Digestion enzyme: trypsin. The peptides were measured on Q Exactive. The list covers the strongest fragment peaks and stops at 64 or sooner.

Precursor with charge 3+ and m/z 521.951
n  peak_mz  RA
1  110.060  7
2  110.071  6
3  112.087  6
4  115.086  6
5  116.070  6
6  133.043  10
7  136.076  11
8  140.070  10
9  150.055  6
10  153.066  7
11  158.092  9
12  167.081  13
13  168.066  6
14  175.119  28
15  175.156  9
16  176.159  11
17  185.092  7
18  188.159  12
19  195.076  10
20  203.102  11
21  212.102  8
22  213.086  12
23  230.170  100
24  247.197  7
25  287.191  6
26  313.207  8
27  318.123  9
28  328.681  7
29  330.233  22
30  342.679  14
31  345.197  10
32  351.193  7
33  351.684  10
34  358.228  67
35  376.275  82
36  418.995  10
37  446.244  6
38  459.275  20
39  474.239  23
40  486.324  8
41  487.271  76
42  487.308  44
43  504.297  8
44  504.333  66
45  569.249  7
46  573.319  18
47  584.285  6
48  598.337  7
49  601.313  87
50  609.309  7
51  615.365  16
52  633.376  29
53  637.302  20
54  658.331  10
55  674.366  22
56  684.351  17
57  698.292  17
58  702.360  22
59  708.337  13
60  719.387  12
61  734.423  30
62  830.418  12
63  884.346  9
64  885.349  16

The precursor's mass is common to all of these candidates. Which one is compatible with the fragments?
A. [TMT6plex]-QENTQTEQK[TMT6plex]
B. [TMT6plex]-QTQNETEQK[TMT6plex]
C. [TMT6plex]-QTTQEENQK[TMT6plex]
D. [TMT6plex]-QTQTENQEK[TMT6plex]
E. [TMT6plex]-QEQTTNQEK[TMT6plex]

Answer A: [TMT6plex]-QENTQTEQK[TMT6plex]. Matched b and y ions per candidate: 9 for A, 7 for B, 4 for C, 4 for D and 4 for E.

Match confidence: 99%
Peak assignments: cleaved tag (230.170), b3 (601.313), y1 (376.275), b2 (487.271), b1 (358.228), y2 (504.333), y2-NH3 (487.308), y4 (734.423), y3 (633.376), b4 (702.360), a1 (330.233), a4 (674.366), a2 (459.275), a3 (573.319), b4-H2O (684.351), y3-H2O (615.365), b5 (830.418), y2-H2O (486.324), b3-NH3 (584.285)